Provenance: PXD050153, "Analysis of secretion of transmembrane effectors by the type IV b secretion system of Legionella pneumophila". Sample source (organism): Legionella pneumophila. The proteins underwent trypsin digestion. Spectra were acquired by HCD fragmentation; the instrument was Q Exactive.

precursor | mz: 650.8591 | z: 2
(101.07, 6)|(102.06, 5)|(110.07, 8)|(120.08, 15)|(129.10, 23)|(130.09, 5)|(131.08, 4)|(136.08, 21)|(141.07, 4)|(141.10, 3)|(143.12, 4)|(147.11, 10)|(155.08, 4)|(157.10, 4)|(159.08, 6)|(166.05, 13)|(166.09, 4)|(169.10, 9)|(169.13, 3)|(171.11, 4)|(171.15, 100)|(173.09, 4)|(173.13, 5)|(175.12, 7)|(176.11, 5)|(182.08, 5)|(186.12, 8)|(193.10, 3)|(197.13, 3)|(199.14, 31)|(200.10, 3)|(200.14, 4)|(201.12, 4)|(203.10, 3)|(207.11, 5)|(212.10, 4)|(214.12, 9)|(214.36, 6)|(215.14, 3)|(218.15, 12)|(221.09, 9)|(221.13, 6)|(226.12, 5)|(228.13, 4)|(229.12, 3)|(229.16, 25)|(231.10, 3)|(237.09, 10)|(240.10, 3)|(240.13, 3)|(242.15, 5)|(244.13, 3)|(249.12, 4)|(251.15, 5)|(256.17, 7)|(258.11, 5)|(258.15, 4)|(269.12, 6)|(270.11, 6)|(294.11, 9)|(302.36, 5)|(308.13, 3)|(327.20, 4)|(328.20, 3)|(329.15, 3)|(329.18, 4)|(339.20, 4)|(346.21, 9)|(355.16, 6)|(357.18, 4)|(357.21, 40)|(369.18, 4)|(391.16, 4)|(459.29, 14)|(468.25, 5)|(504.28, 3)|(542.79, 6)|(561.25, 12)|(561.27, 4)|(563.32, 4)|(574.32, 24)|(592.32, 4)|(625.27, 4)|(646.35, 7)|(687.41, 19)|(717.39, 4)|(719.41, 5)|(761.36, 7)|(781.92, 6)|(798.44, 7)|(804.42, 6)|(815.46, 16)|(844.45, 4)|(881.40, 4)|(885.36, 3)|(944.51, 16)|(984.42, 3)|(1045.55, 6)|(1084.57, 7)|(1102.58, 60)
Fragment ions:
147.11 y1+
218.15 y2+
346.21 y3+
459.29 y4+
574.32 y5+
687.41 y6+
815.46 y7+
944.51 y8+
1045.55 y9+
1102.58 y10+
199.14 b2+
256.17 b3+
357.21 b4+
129.10 y1-H2O+
130.09 y1-NH3+
200.14 y2-H2O+
201.12 y2-NH3+
328.20 y3-H2O+
329.18 y3-NH3+
798.44 y7-NH3+
1084.57 y10-H2O+
542.79 y10-H2O++
592.32 y11-H2O++
339.20 b4-H2O+
468.25 b5-H2O+
171.15 a2+
131.08 GT-CO internal
141.07 GT-H2O internal
157.10 VG internal
159.08 GT internal
200.10 QA internal
203.10 TE-CO internal
229.12 ID internal
231.10 TE internal
240.10 EQ-H2O internal
240.13 VGT-H2O internal
242.15 QI internal
258.11 EQ internal
258.15 VGT internal
357.18 QID internal
101.07 imm(Q)
102.06 imm(E)
ID: VVGTEQIDLQAK (confident)
Modifications: none
Calculated mass: 1299.7034 Da
Backbone bonds with an ion: 10 of 11
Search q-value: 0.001
Residues whose order the peaks leave open: none